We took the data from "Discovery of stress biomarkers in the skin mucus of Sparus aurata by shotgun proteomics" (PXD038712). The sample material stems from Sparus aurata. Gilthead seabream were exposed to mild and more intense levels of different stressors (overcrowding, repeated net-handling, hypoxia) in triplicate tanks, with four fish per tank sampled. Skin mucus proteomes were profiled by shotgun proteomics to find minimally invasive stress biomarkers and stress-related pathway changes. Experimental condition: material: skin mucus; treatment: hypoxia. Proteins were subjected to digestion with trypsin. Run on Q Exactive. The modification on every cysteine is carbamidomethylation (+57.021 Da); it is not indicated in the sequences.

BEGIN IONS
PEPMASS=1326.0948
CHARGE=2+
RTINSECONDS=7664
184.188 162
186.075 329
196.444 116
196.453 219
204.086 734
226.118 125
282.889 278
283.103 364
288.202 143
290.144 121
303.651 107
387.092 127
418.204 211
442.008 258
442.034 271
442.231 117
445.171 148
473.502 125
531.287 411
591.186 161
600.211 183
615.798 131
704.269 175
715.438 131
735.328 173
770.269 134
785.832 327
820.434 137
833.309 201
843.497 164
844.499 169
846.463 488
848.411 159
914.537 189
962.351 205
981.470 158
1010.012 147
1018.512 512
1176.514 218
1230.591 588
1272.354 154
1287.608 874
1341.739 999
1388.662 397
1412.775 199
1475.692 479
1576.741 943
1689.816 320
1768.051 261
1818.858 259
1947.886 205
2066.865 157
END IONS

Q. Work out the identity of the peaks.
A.
y2	290.144
y3	418.204
y4	531.287
y7	846.463
y9	1018.512
y11	1230.591
y11^2+	615.798
y12	1287.608
y13	1388.662
y14	1475.692
y15	1576.741
y16	1689.816
y17	1818.858
y18	1947.886
b5	704.269
b6	833.309
b7	962.351
internal WEE	445.171
internal ECDW	591.186

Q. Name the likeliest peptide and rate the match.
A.
  LECDWEEITSTGPDGDTTILQDR (0.99)

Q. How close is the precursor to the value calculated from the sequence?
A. Calculation gives m/z 1326.0925, hence an error of +1.7 ppm.

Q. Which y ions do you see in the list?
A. y2, y3, y4, y7, y9, y11, y12, y13, y14, y15, y16, y17 and y18.